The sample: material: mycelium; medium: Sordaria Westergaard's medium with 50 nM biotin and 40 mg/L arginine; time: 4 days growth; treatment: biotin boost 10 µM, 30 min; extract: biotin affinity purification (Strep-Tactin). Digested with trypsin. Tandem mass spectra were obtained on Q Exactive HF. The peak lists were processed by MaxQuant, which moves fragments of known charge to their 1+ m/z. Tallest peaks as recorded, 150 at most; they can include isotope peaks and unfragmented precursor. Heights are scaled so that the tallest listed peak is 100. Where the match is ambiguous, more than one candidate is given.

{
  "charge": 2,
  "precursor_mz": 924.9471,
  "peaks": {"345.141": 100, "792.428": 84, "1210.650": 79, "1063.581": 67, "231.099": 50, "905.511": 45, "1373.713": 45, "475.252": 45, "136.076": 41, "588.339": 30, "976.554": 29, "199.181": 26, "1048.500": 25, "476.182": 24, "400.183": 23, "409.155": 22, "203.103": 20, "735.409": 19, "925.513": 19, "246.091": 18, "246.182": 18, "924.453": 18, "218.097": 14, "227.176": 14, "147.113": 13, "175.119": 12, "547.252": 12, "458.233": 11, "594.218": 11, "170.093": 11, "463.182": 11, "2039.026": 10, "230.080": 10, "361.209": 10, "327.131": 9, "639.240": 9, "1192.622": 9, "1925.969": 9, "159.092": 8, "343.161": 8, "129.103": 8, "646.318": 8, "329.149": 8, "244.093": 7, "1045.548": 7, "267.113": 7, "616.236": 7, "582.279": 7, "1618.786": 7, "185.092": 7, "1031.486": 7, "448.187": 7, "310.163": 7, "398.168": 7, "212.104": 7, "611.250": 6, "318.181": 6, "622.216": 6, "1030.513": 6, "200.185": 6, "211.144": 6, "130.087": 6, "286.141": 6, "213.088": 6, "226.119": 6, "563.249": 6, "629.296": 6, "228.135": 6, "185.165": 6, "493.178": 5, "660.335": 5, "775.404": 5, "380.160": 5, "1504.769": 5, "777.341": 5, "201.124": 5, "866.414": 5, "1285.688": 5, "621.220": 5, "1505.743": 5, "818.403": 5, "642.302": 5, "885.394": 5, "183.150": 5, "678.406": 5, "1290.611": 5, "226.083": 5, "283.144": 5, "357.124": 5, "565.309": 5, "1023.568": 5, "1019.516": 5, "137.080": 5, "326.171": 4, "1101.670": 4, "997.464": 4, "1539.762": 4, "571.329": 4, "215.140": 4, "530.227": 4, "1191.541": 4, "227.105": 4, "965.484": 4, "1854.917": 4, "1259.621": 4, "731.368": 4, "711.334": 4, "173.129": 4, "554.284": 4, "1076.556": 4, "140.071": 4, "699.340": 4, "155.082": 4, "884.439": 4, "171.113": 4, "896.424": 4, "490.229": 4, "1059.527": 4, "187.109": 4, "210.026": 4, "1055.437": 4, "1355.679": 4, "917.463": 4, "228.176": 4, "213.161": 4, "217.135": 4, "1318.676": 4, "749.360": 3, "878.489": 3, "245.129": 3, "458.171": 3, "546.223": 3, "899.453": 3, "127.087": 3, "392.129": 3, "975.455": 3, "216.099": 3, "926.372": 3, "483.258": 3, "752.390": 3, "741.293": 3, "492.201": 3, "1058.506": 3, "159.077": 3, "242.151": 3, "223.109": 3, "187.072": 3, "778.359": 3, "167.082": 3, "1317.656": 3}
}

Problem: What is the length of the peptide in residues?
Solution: Residue count: 16.

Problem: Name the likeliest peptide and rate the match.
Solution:
1) TENMYFSAIGFINDVK: 99%

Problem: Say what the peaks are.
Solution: 345.141 [b3], 792.428 [y7], 1210.650 [y11], 1063.581 [y10], 231.099 [b2], 905.511 [y8], 1373.713 [y12], 475.252 [y4], 136.076 [imm Y], 588.339 [y5], 976.554 [y9], 476.182 [b4], 409.155 [int(NMY)], 203.103 [a2], 735.409 [y6], 246.091 [int(NM)], 246.182 [y2], 218.097 [int(NM-CO)], 147.113 [y1], 230.080 [int(ND)], 361.209 [y3], 327.131 [b3-H2O], 639.240 [b5], 343.161 [int(IND)], 129.103 [y1-H2O], 329.149 [int(NDV)], 244.093 [int(EN)], 1618.786 [y14], 448.187 [a4], 611.250 [a5], 318.181 [int(IGF)], 622.216 [b5-NH3], 130.087 [y1-NH3], 213.088 [b2-H2O], 228.135 [int(IN)], 775.404 [y7-NH3], 226.083 [int(EN-H2O)], 137.080 [imm Y+i], 171.113 [int(IG)], 490.229 [int(FIND)], 458.171 [b4-H2O], 216.099 [int(EN-CO)], 159.077 [int(SA)], 242.151 [int(AIG)]

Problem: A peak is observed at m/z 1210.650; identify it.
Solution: mz=1210.650; ion=y11; description=the last 11 residues (FSAIGFINDVK), charge 1+

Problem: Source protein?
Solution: Serine/threonine-protein phosphatase 2A activator (SMACR_03446, A0A8S8ZVF7), residues 413 to 428.

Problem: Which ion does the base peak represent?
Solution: That peak, m/z 345.141, is b3: the first 3 residues (TEN), charge 1+.